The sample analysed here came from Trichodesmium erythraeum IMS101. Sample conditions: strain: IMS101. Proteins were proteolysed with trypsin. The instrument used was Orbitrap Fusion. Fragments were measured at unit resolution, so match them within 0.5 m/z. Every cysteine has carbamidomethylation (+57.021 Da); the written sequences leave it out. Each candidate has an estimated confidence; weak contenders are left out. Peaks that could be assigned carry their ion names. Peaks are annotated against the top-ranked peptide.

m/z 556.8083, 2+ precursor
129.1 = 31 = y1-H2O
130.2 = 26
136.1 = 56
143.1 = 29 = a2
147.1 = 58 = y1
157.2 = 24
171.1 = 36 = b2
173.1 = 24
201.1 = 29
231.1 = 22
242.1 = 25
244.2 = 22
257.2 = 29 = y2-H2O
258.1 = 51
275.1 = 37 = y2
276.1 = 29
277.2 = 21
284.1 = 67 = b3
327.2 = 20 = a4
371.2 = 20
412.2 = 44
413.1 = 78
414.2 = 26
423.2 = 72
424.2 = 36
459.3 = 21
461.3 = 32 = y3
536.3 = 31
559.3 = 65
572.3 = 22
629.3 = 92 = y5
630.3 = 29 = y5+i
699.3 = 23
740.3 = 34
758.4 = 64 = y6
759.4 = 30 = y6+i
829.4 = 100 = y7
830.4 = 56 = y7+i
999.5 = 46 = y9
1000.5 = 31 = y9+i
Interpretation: LGLAEAPWQK (0.99)
Modified residues: none
Calculated monoisotopic mass: 1111.6026 Da
Explained intensity: 50%
Backbone bonds with an ion: 8 of 9
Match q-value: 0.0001
Neutral mass: 1111.602 Da
Residues whose order the peaks leave open: A6-P7